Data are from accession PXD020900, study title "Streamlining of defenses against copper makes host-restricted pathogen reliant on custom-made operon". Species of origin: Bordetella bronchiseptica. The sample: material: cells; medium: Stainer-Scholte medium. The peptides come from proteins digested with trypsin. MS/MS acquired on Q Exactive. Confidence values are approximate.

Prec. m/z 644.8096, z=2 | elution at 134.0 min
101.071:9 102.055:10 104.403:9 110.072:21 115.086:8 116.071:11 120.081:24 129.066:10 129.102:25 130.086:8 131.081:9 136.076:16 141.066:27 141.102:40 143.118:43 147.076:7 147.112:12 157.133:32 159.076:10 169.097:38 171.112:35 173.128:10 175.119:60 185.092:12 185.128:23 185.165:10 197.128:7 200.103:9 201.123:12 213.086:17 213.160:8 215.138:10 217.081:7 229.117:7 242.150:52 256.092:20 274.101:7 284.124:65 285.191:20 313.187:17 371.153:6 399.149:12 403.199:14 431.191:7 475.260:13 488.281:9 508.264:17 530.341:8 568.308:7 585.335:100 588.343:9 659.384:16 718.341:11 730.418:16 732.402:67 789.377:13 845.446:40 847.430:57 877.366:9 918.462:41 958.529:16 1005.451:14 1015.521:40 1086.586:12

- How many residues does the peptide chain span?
  12 amino acid residues.

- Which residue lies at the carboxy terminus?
  Arginine, i.e. R.

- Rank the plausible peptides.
  1) ASDPADFPALER, probability 0.99

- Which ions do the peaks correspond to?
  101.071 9 none
102.055 10 imm(E)
104.403 9 none
110.072 21 none
115.086 8 none
116.071 11 none
120.081 24 imm(F)
129.066 10 none
129.102 25 none
130.086 8 none
131.081 9 a2
136.076 16 none
141.066 27 b2-H2O
141.102 40 none
143.118 43 none
147.076 7 none
147.112 12 none
157.133 32 none
159.076 10 b2
169.097 38 none
171.112 35 none
173.128 10 none
175.119 60 y1
185.092 12 none
185.128 23 none
185.165 10 none
197.128 7 none
200.103 9 none
201.123 12 none
213.086 17 none
213.160 8 none
215.138 10 none
217.081 7 none
229.117 7 none
242.150 52 none
256.092 20 b3-H2O
274.101 7 b3
284.124 65 int DPA
285.191 20 none
313.187 17 none
371.153 6 b4
399.149 12 int DPAD
403.199 14 none
431.191 7 int PADF
475.260 13 none
488.281 9 y4
508.264 17 y9²⁺
530.341 8 none
568.308 7 y5-NH3
585.335 100 y5
588.343 9 none
659.384 16 none
718.341 11 none
730.418 16 none
732.402 67 y6
789.377 13 none
845.446 40 none
847.430 57 y7
877.366 9 none
918.462 41 y8
958.529 16 none
1005.451 14 none
1015.521 40 y9
1086.586 12 none